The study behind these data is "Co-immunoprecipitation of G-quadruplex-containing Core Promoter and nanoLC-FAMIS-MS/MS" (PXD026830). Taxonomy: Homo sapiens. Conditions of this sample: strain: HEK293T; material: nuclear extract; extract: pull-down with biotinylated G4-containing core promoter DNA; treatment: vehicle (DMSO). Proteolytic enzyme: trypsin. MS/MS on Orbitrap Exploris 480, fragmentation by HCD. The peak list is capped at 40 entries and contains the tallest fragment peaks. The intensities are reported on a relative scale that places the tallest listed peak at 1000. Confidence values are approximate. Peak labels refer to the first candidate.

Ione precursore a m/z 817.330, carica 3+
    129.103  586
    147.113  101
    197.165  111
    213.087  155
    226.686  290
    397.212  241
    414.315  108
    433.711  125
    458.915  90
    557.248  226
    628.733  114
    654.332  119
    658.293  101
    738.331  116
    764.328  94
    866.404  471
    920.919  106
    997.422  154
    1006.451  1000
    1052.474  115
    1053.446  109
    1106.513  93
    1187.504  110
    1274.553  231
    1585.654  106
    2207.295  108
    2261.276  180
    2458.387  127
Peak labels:
m/z 129.103: y1-H2O
m/z 866.404: y7
m/z 397.212: y3
m/z 433.711: y7^2
m/z 654.332: y5
m/z 1052.474: y9
m/z 147.113: y1
m/z 764.328: b8
Sequence: APDTGNAHC[+57.0215]ADC[+57.0215]GAADPDWASYK, probability 0.90
PTMs: carbamidomethylation on C9 and carbamidomethylation on C12
Matched intensity: 34%
Bond coverage: 6 of 22
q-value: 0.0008
Protein match: Arf-GAP with dual PH domain-containing protein 2 (ADAP2, Q9NPF8)
Residues: 17-39
Organism: Homo sapiens
Observed mass: 2448.968 Da
Order taken from the database: A1-H8, C9-A14, A15-D16, P17-D18, W19-A20, S21-Y22